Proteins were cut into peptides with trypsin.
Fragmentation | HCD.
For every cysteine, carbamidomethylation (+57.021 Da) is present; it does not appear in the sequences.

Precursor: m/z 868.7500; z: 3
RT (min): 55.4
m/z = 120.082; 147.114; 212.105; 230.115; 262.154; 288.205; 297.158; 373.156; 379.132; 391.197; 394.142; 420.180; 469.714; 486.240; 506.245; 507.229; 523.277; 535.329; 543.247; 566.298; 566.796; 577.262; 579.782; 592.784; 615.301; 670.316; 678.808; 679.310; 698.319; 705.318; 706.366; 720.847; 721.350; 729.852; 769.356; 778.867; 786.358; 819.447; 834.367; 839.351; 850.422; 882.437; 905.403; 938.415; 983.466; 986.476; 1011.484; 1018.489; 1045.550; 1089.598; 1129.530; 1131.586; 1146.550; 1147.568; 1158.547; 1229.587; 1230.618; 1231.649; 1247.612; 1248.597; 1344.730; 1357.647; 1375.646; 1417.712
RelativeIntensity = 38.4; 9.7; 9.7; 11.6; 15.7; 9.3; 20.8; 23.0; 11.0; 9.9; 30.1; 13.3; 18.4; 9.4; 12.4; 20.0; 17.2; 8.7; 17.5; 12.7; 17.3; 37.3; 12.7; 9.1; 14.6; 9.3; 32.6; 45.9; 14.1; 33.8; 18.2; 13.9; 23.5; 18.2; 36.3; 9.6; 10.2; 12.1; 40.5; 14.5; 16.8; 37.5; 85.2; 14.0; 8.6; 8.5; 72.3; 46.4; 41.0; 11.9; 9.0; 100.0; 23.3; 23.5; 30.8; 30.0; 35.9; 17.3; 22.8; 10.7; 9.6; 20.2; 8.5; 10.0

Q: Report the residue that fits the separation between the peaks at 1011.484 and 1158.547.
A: A difference of 147.063 is observed; it matches phenylalanine (F), residue mass 147.068.

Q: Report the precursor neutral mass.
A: 2603.228 Da; that is (m/z − 1.00728) times 3.

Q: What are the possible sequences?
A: (pyro)-QRETEAALEFAQTQLAEQGEESR 99%

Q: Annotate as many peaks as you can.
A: F immonium = 120.082, QT-H2O internal = 212.105, QT internal = 230.115, y2 = 262.154, y3 = 391.197, b9²⁺ = 506.245, y5 = 577.262, b10²⁺ = 579.782, b11²⁺ = 615.301, b12-H2O²⁺ = 670.316, b6 = 698.319, y6 = 705.318, b13-H2O²⁺ = 720.847, b13-H2O²⁺ isotope = 721.350, b13²⁺ = 729.852, b7 = 769.356, y7 = 834.367, b15²⁺ = 850.422, b8 = 882.437, y8 = 905.403, b9 = 1011.484, y9 = 1018.489, y10-NH3 = 1129.530, y10 = 1146.550, b10 = 1158.547, b11 = 1229.587, y11 = 1247.612, b12 = 1357.647, y12 = 1375.646